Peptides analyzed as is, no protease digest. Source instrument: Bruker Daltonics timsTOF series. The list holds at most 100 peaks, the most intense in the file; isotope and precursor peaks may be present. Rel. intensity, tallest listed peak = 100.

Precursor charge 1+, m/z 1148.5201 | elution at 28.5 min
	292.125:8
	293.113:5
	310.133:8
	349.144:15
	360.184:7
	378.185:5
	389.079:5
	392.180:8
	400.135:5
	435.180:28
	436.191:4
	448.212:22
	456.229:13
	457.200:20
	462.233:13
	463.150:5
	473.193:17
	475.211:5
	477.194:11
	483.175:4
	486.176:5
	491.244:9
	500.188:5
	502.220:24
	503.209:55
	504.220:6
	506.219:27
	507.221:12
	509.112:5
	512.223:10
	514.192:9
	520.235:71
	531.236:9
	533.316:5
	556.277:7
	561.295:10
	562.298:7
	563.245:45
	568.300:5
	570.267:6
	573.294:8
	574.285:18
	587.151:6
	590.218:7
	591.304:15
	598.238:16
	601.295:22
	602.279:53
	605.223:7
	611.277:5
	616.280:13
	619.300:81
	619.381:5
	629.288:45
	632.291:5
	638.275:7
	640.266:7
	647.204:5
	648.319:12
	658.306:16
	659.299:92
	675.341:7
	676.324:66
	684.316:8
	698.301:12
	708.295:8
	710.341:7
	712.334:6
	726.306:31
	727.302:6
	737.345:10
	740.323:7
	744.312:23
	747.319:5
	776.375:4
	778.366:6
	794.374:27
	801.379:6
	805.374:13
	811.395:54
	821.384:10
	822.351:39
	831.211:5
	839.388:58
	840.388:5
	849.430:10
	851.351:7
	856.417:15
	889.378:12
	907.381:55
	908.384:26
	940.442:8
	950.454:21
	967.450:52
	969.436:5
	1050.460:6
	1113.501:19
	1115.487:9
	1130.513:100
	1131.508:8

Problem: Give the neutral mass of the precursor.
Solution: 1147.513 Da, which is the difference m/z − 1.00728 multiplied by 1.

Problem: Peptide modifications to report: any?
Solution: None.

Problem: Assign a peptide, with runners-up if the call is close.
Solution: QIYDVGYQY - high

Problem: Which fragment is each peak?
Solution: 292.13 is y2-H2O, 310.13 is y2, 349.14 is int. GYQ, 392.18 is int. IYD, 435.18 is int. YDVG, 436.19 is int. YDVG iso1, 448.21 is int. VGYQ, 473.19 is y3, 491.24 is int. IYDV, 502.22 is b4-H2O, 503.21 is b4-NH3, 504.22 is b4-NH3 iso1, 520.24 is b4, 591.30 is a5, 601.30 is b5-H2O, 602.28 is b5-NH3, 619.30 is b5, 629.29 is y5, 658.31 is b6-H2O, 659.30 is b6-NH3, 676.32 is b6, 726.31 is y6-H2O, 727.30 is y6-H2O iso1, 744.31 is y6, 811.40 is a7, 821.38 is b7-H2O, 822.35 is b7-NH3, 839.39 is b7, 840.39 is b7 iso1, 889.38 is y7-H2O, 907.38 is y7, 908.38 is y7 iso1, 967.45 is b8, 1130.51 is parent-H2O, 1131.51 is parent-H2O iso1